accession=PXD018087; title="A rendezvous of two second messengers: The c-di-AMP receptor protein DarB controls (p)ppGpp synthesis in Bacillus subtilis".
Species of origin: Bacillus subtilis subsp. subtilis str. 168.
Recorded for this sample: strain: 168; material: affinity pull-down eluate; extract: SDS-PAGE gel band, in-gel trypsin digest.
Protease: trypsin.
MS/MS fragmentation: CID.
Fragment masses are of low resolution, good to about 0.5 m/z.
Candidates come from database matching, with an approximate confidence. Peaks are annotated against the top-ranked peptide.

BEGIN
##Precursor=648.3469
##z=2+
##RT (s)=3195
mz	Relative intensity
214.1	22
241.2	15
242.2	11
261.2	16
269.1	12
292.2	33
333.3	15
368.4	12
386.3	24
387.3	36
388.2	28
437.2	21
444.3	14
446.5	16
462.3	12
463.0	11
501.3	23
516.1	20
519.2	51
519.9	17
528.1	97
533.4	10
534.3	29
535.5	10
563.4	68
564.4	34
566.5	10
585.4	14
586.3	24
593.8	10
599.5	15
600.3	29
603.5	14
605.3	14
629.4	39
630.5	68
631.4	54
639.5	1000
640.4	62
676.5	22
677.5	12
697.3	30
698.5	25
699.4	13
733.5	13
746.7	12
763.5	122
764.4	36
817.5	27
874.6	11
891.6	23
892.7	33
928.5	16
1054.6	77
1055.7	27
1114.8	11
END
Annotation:
214.1 → a2
387.3 → b3-H2O
528.1 → y9++
563.4 → y5
564.4 → y5 isotope
639.5 → precursor-H2O++
676.5 → y6
677.5 → y6 isotope
763.5 → y7
764.4 → y7 isotope
817.5 → b7-NH3
891.6 → y8
1054.6 → y9
1055.7 → y9 isotope
ID: QIYQSITESVK
Estimated confidence: secure, 99%
Mods: none; Formula: C57H94N14O20; Mass error: +1.8 ppm; Matched intensity: 64%; Protein match: Uncharacterized protein YeaA (yeaA, O34803); Protein positions: 220-230; Organism: Bacillus subtilis; Precursor neutral mass: 1294.679 Da; Residues the ladder does not order: Q1-I2, T7-K11